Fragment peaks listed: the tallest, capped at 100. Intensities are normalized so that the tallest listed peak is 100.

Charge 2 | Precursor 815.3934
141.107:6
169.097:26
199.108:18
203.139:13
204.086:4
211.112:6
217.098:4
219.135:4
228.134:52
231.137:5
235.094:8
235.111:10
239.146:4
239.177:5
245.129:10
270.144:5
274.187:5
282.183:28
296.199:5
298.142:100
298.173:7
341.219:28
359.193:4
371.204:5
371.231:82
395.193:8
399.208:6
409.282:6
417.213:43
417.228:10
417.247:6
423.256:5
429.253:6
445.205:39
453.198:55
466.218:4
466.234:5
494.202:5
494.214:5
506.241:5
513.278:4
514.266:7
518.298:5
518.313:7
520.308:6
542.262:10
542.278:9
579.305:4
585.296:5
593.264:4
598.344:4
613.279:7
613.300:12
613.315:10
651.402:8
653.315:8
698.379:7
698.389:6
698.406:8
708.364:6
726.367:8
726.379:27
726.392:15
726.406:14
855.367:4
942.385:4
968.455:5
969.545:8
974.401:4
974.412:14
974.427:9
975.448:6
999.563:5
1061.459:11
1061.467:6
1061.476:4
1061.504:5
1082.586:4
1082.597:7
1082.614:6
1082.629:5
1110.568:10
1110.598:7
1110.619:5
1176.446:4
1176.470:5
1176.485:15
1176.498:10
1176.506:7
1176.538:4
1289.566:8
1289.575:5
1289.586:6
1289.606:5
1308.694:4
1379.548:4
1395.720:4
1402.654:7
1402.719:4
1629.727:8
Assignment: INLIDSPGHVDFSSE (very likely, 90%)
PTMs: none | Molecular formula: C71H108N18O26 | Calculated monoisotopic mass: 1628.7682 Da | Precursor error: +2.5 ppm | Measured neutral mass: 1628.772 Da | Order not fixed by the main ion series: I1-N2, P7-S13, S14-E15
Fragment annotation:
y(2) 235.094
y(9) 974.427
y(10) 1061.459
y(11) 1176.485
y(12) 1289.566
y(13) 1402.654
b(2) 228.134
b(3) 341.219

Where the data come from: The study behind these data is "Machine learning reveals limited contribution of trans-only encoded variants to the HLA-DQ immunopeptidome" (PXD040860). The sample under study is from Homo sapiens. Conditions of this sample: run type: fraction series; strain: IHW09090; material: HLA-homozygous B lymphoblastoid cells; medium: RPMI with 15% fetal bovine serum and sodium pyruvate; extract: HLA-DQ-bound peptides (SPVL3 antibody affinity eluate); fraction: RP-HPLC fraction 21. The peptides under study were measured in the absence of a protease digestion step. Measured on TripleTOF 5600.